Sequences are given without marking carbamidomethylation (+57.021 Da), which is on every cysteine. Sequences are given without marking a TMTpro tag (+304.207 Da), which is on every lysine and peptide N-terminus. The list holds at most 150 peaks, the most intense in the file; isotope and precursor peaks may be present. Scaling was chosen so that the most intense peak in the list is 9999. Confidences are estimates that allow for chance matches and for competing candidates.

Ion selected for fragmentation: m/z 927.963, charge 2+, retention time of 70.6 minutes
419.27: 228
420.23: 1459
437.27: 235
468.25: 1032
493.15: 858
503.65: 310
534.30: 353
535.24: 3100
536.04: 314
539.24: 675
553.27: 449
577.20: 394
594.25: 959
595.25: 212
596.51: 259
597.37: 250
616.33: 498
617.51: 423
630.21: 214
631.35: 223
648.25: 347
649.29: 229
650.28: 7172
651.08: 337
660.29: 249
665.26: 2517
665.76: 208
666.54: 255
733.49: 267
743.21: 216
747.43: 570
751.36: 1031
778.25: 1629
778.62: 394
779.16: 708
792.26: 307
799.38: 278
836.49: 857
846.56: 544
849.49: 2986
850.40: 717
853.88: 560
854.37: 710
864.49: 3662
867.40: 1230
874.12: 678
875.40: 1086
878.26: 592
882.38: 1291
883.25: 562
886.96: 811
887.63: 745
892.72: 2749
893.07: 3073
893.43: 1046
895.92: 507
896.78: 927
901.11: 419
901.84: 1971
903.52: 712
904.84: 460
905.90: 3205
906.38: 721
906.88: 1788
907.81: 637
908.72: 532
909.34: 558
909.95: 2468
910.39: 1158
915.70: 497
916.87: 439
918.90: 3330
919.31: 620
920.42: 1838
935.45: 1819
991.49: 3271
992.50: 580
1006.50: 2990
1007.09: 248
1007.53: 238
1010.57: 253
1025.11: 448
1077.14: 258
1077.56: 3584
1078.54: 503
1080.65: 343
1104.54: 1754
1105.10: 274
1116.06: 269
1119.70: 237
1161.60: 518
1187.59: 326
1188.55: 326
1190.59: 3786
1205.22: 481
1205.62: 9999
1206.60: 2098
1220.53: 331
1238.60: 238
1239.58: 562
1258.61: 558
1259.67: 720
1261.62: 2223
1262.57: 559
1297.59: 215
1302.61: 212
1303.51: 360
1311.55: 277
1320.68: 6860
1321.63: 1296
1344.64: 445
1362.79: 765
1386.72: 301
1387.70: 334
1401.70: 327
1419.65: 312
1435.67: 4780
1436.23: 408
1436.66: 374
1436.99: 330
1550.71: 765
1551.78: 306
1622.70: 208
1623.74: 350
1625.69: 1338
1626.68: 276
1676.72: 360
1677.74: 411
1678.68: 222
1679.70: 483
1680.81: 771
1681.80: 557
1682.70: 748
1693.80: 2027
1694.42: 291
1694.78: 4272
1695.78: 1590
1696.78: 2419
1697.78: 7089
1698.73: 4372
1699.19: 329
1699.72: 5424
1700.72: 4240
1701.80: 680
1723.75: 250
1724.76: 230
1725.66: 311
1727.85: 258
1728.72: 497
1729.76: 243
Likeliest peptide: DDDTLAAALATGCTR [99%]
Modifications: only the fixed ones; Elemental formula: C69[13C]7H128N20[15N]2O29S; Intensity explained: 48%; Cleavages seen: 13 of 14; Taxon: Streptomyces formicae; Order not shown by the fragments: C13-T14
Assignments: 493.15 y4 | 594.25 y5 | 665.26 y6 | 778.25 y7 | 849.49 y8 | 920.42 y9 | 991.49 y10 | 1104.54 y11 | 1205.62 y12 | 1320.68 y13 | 1435.67 y14 | 420.23 b1 | 535.24 b2 | 650.28 b3 | 751.36 b4 | 864.49 b5 | 935.45 b6 | 1006.50 b7 | 1077.56 b8 | 1190.59 b9 | 1261.62 b10 | 1362.79 b11 | 1419.65 b12 | 1680.81 b14 | 577.20 y5-NH3 | 648.25 y6-NH3 | 1187.59 y12-H2O | 1188.55 y12-NH3 | 1302.61 y13-H2O | 1344.64 b11-H2O | 1401.70 b12-H2O | 836.49 a5 | 918.90 p-H2O++ | 536.04 b2 13C | 595.25 y5 13C | 850.40 y8 13C | 992.50 y10 13C | 1078.54 b8 13C | 1206.60 y12 13C | 1262.57 b10 13C | 1321.63 y13 13C | 1681.80 b14 13C

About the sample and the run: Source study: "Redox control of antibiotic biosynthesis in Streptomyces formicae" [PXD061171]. The sample was sourced from Streptomyces formicae. Experimental condition: material: whole-cell biomass; medium: SFM agar; time: 5 days growth. Peptides were generated by digestion with trypsin. Fragmentation was carried out by CID, with Orbitrap Eclipse as the instrument. Fragment m/z values are accurate only to about 0.5.